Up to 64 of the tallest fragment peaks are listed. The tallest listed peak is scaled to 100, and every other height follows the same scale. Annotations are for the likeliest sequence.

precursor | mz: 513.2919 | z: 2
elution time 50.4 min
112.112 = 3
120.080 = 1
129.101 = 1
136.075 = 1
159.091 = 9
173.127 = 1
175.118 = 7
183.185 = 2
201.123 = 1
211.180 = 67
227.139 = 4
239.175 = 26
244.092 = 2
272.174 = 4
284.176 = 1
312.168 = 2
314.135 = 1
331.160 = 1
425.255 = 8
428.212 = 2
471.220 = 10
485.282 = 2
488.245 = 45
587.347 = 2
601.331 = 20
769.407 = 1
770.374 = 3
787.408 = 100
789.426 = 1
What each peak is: [(175.118, "y(1) +R"), (488.245, "y(4) +PSE"), (601.331, "y(5) +I"), (787.408, "y(6) +W"), (239.175, "b(2) +(+26.02)-LV"), (425.255, "b(3) +W"), (471.220, "y(4)-NH3"), (112.112, "a(1)"), (211.180, "a(2)"), (314.135, "internal PSE"), (159.091, "immonium W")]
Top candidate: (+26.02)-LVWIPSER [very likely]
Calculated mass: 1024.5706 Da
Precursor mass error: -1.3 ppm
Explained intensity: 90%
Bond coverage: 4 of 7
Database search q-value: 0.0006
Taxon: Mus musculus
Precursor neutral mass: 1024.569 Da

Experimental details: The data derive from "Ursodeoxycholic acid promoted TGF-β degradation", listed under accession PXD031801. The sample was taken from Mus musculus. Protein digestion was performed with trypsin. Instrument: Orbitrap Fusion Lumos, HCD.